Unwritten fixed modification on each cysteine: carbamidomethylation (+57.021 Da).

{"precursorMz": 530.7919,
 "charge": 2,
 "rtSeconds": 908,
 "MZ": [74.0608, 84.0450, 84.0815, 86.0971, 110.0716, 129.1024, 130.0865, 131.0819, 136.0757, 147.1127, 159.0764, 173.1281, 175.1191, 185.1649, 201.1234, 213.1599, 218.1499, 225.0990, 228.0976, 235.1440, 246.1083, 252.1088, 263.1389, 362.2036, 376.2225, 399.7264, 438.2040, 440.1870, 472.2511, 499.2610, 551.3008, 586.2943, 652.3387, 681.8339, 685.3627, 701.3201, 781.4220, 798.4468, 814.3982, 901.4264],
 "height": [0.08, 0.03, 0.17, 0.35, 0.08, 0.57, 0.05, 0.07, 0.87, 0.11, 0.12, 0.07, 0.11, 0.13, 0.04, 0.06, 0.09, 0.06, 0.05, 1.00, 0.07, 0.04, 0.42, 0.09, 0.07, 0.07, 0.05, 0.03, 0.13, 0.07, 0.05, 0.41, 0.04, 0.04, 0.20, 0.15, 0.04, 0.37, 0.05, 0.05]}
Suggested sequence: YVLVSHNTK
Confidence: firm, 99%
Theoretical neutral mass: 1059.5713 Da | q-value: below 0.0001 | Protein: aspartate-semialdehyde dehydrogenase (asd, Q1D7W5) | Protein positions: 333-341 | Protein's organism: Myxococcus xanthus | Measured neutral mass: 1059.569 Da
What each peak is:
  147.11 y1
  362.20 y3
  499.26 y4
  586.29 y5
  685.36 y6
  798.45 y7
  399.73 y7^2
  263.14 b2
  376.22 b3
  129.10 y1-H2O
  130.09 y1-NH3
  781.42 y7-NH3
  235.14 a2
  185.16 VL-CO internal
  213.16 VL internal
  225.10 SH internal
  252.11 HN internal
  440.19 SHNT internal
  74.06 T immonium
  84.08 K-NH3 immonium
  86.10 L/I immonium
  110.07 H immonium
  136.08 Y immonium

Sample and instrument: Origin (species): Myxococcus xanthus DK 1622. Conditions of this sample: strain: DK1622 derivative. enzyme=trypsin. MS/MS acquired on Q Exactive.